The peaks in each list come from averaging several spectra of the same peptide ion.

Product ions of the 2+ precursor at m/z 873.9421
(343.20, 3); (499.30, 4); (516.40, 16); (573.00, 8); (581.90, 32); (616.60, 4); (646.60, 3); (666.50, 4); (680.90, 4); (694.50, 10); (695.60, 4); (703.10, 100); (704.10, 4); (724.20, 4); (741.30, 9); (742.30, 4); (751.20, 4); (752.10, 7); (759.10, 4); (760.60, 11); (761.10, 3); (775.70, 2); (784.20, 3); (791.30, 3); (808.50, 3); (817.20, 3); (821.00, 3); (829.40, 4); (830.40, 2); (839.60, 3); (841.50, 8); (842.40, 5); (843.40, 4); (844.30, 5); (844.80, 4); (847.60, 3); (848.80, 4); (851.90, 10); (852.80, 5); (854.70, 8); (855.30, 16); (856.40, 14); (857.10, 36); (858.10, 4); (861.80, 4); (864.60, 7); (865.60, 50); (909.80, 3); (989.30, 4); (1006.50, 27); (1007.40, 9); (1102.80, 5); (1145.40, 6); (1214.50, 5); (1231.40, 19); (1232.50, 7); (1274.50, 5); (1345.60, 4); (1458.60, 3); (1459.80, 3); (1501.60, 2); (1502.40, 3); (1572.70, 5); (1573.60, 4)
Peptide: NLDIERPTYENLNR
Estimated confidence: secure, 99%
Mods: none; Molecular formula: C74H119N23O26; Source protein: Tubulin alpha-1 chain (nda2, P04688); Organism: Schizosaccharomyces pombe; Residues whose order the peaks leave open: N1-L2, I4-E5, P7-T8, Y9-E10
Ions assigned: b3 343.20, y4-NH3 499.30, y4 516.40, y9^2 581.90, y11^2 703.10, b6-NH3 724.20, b6 741.30, b6 13C 742.30, y12^2 760.60, y6-NH3 791.30, y6 808.50, y8 1006.50, y8 13C 1007.40, b10-NH3 1214.50, b10 1231.40, b10 13C 1232.50, y10-NH3 1274.50, b11 1345.60, b12 1458.60, y12-H2O 1501.60, b13 1572.70, b13 13C 1573.60

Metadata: Organism: Schizosaccharomyces pombe. The experiment used CID for fragmentation. Fragment masses are of low resolution, good to about 0.5 m/z.